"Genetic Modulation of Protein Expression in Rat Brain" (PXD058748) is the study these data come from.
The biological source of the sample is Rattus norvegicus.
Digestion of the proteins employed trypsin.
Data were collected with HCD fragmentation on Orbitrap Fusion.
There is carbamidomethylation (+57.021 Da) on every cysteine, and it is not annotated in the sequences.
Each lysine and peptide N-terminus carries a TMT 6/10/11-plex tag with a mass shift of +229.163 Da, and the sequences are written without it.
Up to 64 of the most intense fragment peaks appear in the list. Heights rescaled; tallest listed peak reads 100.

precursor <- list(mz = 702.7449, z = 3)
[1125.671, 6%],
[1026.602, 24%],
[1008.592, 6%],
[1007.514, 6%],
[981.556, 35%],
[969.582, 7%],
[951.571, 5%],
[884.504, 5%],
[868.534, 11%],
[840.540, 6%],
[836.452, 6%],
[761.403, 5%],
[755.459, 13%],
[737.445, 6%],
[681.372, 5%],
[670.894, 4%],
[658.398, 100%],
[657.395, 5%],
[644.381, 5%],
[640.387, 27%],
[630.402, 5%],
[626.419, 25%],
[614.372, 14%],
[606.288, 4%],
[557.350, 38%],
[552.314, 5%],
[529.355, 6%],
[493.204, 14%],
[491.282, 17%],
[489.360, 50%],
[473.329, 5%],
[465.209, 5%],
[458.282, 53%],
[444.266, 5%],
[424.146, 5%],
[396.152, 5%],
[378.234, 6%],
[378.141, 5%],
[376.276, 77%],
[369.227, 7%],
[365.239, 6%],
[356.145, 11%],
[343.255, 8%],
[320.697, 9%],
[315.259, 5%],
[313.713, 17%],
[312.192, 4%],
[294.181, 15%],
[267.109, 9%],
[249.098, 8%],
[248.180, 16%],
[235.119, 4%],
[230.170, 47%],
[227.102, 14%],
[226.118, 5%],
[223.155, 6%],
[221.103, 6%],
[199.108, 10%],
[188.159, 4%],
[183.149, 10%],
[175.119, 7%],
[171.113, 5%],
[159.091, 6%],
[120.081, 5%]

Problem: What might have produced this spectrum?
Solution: LDVTPLTGVPEEHIK
Probability: 99%

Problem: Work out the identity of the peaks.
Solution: b4 = 658.398 | y1 = 376.276 | b2 = 458.282 | y2 = 489.360 | whole tag = 230.170 | b3 = 557.350 | y6 = 981.556 | b4-H2O = 640.387 | y3 = 626.419 | b8 = 1026.602 | y3²⁺ = 313.713 | y6²⁺ = 491.282 | TPL-H2O internal = 294.181 | PEEH internal = 493.204 | PE internal = 227.102 | b6 = 868.534 | PEE internal = 356.145 | TP internal = 199.108 | EH internal = 267.109 | b1 = 343.255 | EH-H2O internal = 249.098 | y4-H2O²⁺ = 369.227 | b7 = 969.582 | b8-H2O = 1008.592 | b9 = 1125.671 | a6 = 840.540 | a3 = 529.355 | b5-H2O = 737.445 | y4²⁺ = 378.234 | a1 = 315.259 | y5 = 884.504 | b7-H2O = 951.571 | TP-CO internal = 171.113 | a4 = 630.402 | EEH internal = 396.152 | EEH-H2O internal = 378.141 | PEEHI internal = 606.288 | TPL internal = 312.192

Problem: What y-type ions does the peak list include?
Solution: y1, y2, y3, y4, y5 and y6.

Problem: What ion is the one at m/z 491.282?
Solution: The m/z 491.282 peak is y6²⁺, meaning the last 6 residues (PEEHIK), charge 2+.

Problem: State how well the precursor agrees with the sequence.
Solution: The m/z should be 702.7452 in theory, so the error is -0.4 ppm.

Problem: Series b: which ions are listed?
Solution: b1, b2, b3, b4, b6, b7, b8 and b9.